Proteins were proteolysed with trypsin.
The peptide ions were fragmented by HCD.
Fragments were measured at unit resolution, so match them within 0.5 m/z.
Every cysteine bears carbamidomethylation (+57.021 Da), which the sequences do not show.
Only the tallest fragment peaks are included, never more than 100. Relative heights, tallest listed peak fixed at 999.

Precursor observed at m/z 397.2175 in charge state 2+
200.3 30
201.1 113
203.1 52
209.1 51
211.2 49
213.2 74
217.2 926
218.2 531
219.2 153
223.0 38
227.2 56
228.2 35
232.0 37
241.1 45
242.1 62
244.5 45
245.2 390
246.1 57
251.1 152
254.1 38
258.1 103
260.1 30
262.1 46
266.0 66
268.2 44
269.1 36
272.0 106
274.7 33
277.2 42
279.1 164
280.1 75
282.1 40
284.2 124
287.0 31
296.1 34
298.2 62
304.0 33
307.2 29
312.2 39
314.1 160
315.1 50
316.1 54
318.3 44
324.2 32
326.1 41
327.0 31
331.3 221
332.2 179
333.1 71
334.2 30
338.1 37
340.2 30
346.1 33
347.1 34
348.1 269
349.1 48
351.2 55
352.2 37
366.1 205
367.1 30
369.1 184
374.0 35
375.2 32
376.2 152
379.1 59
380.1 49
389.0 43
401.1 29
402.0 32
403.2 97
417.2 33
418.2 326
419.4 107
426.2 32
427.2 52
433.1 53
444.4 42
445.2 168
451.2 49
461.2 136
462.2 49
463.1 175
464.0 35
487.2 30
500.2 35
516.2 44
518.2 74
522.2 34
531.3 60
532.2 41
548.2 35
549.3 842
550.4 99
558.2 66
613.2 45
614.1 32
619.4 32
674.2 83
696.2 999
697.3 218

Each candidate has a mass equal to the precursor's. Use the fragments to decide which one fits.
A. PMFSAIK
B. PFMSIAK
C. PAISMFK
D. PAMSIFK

Answer: B
The number of matched b and y ions is 7 for A, 10 for B, 5 for C and 3 for D.

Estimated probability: 98%
Peaks accounted for:
201.1,y2-NH3
217.2,a2
218.2,y2
227.2,b2-H2O
245.2,b2
331.3,y3
348.1,a3
376.2,b3
418.2,y4
419.4,y4 M+1
445.2,b4-H2O
463.1,b4
464.0,b4 M+1
531.3,y5-H2O
549.3,y5
550.4,y5 M+1
696.2,y6
697.3,y6 M+1